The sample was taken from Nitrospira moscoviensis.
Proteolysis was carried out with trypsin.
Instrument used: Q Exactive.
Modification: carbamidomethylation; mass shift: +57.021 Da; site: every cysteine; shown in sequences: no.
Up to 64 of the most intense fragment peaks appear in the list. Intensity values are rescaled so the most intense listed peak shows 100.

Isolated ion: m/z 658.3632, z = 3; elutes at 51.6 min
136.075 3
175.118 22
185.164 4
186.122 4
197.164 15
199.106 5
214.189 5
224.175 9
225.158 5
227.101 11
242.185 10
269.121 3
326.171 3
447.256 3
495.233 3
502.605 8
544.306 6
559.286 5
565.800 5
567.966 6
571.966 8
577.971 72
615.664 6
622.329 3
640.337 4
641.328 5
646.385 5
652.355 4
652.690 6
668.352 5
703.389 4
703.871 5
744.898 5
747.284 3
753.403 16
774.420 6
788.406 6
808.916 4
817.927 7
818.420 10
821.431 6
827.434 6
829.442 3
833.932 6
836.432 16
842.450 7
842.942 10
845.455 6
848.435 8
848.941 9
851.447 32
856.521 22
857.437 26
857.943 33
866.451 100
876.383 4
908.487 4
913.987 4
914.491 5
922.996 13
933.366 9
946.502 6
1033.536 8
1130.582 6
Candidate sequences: unidentified